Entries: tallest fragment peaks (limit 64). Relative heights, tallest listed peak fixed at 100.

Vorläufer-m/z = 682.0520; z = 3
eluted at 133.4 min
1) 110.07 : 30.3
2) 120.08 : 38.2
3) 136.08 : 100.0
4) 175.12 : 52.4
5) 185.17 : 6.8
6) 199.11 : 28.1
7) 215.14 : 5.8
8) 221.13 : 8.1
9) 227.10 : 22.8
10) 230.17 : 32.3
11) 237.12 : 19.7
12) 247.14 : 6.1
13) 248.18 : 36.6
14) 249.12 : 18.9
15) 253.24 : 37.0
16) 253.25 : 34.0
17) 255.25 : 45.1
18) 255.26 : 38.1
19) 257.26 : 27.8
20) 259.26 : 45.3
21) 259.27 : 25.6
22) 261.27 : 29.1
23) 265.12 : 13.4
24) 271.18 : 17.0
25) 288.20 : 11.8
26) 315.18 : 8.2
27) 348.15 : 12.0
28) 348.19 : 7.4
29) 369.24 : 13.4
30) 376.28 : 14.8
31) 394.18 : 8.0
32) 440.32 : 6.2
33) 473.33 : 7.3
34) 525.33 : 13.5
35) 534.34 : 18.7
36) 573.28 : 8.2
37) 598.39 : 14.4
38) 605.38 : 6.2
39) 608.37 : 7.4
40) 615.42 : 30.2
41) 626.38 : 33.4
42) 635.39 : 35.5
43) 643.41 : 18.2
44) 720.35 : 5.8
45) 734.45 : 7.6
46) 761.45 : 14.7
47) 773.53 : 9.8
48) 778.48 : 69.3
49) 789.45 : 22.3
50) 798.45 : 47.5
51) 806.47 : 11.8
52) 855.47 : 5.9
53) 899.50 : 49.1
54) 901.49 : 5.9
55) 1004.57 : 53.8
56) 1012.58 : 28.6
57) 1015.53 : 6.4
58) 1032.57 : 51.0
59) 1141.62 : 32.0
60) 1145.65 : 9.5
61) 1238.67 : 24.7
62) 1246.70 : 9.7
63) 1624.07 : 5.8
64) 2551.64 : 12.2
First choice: (+229.16)-RVGTYPELTYTFVIR
Est. probability: 99%
Molecular formula: C93[13C]4H151N22[15N]O25
Mass error: -0.7 ppm
Cleavages seen: 10 of 14
Protein's organism: Mytilus galloprovincialis
Cleavage: one end was not made by the enzyme
Residues whose order the peaks leave open: R1-T4, F12-V13
Ion assignments: Imm-Y (136.08), a5 (778.48), a7 (1004.57), y1 (175.12), b7 (1032.57), y7 (899.50), y6 (798.45), Imm-F (120.08), y5 (635.39), b4-NH3 (626.38), whole tag (230.17), y9 (1141.62), a4 (615.42), y8 (1012.58), PE-CO internal (199.11), y10 (1238.67), PE internal (227.10), b5-NH3 (789.45), TY-CO internal (237.12), TF internal (249.12), y4 (534.34), b4 (643.41), y2-NH3 (271.18), b3-NH3 (525.33), TY internal (265.12), b5 (806.47), y2 (288.20), b9 (1246.70), b8 (1145.65), TF-CO internal (221.13), TFV internal (348.19), b7-NH3 (1015.53), FV internal (247.14), LT internal (215.14)

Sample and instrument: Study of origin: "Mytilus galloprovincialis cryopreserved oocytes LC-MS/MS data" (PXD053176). The sample was taken from Mytilus galloprovincialis. Conditions of this sample: material: oocytes; multiplexed conditions: seawater control, DMSO 1.5 M, ethylene glycol 1.5 M, each cryoprotectant with flash freezing or monitored slow freezing; fraction: 7. Protease for the digest: trypsin. The experiment used LTQ Orbitrap Elite as its mass spectrometer.